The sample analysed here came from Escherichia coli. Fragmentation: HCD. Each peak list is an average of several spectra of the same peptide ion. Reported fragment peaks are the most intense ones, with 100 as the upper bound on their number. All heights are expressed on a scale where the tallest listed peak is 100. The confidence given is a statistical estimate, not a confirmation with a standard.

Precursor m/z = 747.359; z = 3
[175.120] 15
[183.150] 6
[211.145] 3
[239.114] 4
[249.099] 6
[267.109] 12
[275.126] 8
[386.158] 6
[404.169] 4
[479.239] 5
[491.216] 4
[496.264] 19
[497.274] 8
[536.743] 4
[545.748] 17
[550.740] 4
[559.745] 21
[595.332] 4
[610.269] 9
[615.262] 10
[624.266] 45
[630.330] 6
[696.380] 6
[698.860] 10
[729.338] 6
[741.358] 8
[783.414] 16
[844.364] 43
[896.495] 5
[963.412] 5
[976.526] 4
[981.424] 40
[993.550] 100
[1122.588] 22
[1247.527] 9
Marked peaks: 175.120 [y1]; 183.150 [internal-PL-CO]; 211.145 [internal-PL]; 239.114 [internal-HE-CO]; 249.099 [internal-HE-H2O]; 267.109 [internal-HE]; 275.126 [internal-HH]; 386.158 [internal-HHE-H2O]; 404.169 [internal-HHE]; 479.239 [y4-NH3]; 491.216 [b7²⁺]; 496.264 [y4]; 497.274 [y9²⁺]; 550.740 [b8-H2O²⁺]; 559.745 [b8²⁺]; 595.332 [y5]; 615.262 [b9-H2O²⁺]; 624.266 [b9²⁺]; 630.330 [y11²⁺]; 696.380 [y6]; 698.860 [y12²⁺]; 729.338 [b5]; 741.358 [prec-H2O³⁺]; 783.414 [y7]; 844.364 [b6]; 896.495 [y8]; 963.412 [b7-H2O]; 976.526 [y9-NH3]; 981.424 [b7]; 993.550 [y9]; 1122.588 [y10]; 1247.527 [b9]
Assignment: FRDYFDHHEPLSTVPSHR [very strong, 99%]
Mods: none; Elemental formula: C101H142N30O29; Theoretical neutral mass: 2239.0559 Da; Matched intensity: 94%; Cleavages seen: 11 of 17; From protein: Protein YhgF (yhgF, P46837); Location: 205-222; Taxon: Escherichia coli; Order not fixed by the main ion series: F1-F5, P15-H17